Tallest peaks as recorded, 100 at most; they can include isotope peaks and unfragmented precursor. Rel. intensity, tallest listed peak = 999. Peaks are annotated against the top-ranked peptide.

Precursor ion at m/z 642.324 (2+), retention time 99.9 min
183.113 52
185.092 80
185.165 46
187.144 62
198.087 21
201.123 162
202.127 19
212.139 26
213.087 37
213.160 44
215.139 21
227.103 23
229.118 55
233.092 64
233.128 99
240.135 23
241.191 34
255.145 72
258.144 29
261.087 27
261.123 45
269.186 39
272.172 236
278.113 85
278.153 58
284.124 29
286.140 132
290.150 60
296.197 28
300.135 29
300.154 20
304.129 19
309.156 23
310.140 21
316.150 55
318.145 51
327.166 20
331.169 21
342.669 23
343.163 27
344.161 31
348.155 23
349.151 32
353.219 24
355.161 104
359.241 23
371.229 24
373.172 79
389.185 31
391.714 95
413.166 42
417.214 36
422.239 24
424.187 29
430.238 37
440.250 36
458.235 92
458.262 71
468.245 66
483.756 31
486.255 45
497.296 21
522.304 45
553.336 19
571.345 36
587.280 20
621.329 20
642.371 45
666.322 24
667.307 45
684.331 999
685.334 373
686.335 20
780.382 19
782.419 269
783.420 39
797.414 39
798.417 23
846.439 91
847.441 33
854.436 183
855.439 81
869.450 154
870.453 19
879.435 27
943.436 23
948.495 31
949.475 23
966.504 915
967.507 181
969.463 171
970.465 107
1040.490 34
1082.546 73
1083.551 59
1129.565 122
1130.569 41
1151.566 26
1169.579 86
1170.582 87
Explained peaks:
359.241	y3
522.304	y4
782.419	y6
391.714	y6 2+
869.450	y7
966.504	y8
483.756	y8 2+
1129.565	y9
318.145	b3
948.495	y8-H2O
949.475	y8-NH3
300.135	b3-H2O
290.150	a3
348.155	internal-YPS
424.187	internal-PYY
783.420	y6 isotope
870.453	y7 isotope
967.507	y8 isotope
1130.569	y9 isotope
Best candidate: GPYPSPYYLAR, firm, 99%
PTMs: none; Molecular formula: C62H86N14O16; Theoretical neutral mass: 1282.6346 Da; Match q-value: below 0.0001; From protein: Hydrogenase/sulfur reductase, beta subunit (hydB-1, Q8KB98); Neutral mass: 1282.633 Da; Order not shown by the fragments: G1-P2, P6-Y7, L9-R11
Probable second peptide in the scan: ISLDGIPEGEPR, 2+, precursor 641.83. Ions: b2 201.123, y2 272.172, y4 458.235, b5 486.255, y5 587.280, y6 684.331, y7 797.414, y8 854.436, y9 969.463, y10 1082.546, y11 1169.579

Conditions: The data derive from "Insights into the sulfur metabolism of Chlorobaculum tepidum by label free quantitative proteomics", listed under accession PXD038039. Derived from Chlorobaculum tepidum TLS. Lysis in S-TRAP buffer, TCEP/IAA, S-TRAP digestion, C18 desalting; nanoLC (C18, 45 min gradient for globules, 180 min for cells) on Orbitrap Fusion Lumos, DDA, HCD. Experimental condition: material: whole cell lysate; time: 20 hours post incubation. Enzyme used for proteolysis: trypsin. Peptides were fragmented with HCD.